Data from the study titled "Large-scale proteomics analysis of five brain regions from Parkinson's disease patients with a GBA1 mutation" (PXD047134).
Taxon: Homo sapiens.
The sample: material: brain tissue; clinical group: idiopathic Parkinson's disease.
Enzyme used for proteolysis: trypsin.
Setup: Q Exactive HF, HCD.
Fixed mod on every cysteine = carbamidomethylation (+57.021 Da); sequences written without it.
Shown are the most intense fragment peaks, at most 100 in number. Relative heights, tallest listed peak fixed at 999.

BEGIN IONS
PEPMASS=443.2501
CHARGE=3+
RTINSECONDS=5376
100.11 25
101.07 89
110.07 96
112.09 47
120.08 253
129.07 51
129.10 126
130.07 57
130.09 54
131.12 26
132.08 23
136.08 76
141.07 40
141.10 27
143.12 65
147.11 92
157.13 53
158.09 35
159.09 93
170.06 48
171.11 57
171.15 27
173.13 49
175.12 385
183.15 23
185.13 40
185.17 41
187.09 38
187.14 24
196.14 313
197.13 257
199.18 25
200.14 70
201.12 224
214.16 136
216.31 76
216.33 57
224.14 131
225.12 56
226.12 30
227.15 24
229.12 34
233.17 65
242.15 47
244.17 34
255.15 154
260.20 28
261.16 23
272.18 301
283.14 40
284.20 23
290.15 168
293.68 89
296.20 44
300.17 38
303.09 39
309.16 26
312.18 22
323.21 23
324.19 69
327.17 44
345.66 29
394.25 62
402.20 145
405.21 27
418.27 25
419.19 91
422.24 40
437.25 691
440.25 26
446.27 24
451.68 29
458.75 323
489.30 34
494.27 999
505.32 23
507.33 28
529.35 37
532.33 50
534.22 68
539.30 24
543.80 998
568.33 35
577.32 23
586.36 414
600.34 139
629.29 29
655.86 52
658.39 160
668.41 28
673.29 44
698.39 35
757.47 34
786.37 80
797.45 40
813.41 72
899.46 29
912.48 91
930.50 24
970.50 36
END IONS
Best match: QLVALLRDEDR (0.99)
Modified residues: none; Calculated monoisotopic mass: 1326.7256 Da; Mass error: +2.2 ppm; Share of listed intensity explained: 53%; Species: Homo sapiens
Ions assigned: [(101.07, "a1+"), (112.09, "immonium R-NH3"), (143.12, "int VA-CO"), (157.13, "int AL-CO"), (158.09, "y1-NH3+"), (171.11, "int VA"), (175.12, "y1+"), (185.13, "int AL"), (214.16, "a2+"), (224.14, "b2-H2O+"), (225.12, "b2-NH3+"), (242.15, "b2+"), (284.20, "int LVA"), (290.15, "y2+"), (323.21, "b3-H2O+"), (324.19, "b3-NH3+"), (345.66, "y5++"), (394.25, "b4-H2O+"), (402.20, "y6++"), (419.19, "y3+"), (437.25, "parent-H2O+++"), (446.27, "b8-H2O++"), (458.75, "y7++"), (494.27, "y8++"), (507.33, "b5-H2O+"), (534.22, "y4+"), (543.80, "y9++"), (577.32, "b10++"), (600.34, "y10++"), (673.29, "y5-NH3+"), (786.37, "y6-NH3+"), (899.46, "y7-NH3+"), (970.50, "y8-NH3+")]